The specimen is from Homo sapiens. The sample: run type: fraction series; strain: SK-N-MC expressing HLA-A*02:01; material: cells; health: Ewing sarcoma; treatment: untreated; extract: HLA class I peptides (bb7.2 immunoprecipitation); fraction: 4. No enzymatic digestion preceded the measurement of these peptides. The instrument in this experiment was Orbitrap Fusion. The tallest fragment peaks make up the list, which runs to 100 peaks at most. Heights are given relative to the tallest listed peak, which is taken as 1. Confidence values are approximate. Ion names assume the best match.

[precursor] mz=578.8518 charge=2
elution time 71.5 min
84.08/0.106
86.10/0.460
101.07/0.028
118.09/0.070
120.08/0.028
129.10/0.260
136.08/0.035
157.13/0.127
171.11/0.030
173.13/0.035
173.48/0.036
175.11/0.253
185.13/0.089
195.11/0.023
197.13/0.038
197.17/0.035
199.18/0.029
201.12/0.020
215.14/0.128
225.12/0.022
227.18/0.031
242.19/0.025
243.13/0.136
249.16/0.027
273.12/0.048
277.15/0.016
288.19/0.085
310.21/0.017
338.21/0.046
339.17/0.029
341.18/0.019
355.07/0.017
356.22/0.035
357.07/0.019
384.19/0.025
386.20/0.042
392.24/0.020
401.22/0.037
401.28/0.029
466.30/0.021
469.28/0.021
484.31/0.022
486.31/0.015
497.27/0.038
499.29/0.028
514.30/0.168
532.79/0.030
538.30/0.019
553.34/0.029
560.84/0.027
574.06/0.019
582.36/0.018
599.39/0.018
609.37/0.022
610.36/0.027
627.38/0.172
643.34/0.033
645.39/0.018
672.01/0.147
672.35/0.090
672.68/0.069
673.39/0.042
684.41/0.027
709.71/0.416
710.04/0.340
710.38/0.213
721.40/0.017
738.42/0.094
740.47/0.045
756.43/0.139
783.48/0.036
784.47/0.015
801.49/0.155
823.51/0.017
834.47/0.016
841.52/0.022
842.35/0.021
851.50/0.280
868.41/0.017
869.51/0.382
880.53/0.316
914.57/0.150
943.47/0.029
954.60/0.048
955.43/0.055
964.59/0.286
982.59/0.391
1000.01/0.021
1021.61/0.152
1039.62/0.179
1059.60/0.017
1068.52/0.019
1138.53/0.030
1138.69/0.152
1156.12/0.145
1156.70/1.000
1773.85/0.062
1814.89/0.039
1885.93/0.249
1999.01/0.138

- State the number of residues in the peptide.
  It contains 11 residues.

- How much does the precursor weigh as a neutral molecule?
  It is 1155.689 Da, since (m/z − 1.00728) × 2 gives that value.

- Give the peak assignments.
  84.08: immonium K-17
86.10: immonium L/I
101.07: immonium Q
118.09: y1
175.11: y2
215.14: a2
225.12: b2-18
243.13: b2
273.12: internal SGQ
288.19: y3
338.21: b3-18
356.22: b3
386.20: internal SGQL
392.24: y8-18^2
401.22: internal KSGQ
401.28: y4
466.30: b4-18
484.31: b4
553.34: b5-18
610.36: b6-18
673.39: y7
738.42: b7-18
756.43: b7
783.48: y8-18
801.49: y8
841.52: a8
851.50: b8-18
869.51: b8
914.57: y9
954.60: a9
964.59: b9-18
982.59: b9
1021.61: b10-18
1039.62: b10
1156.70: prec

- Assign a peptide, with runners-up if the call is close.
  #1 ELIKSGQLLGV (high)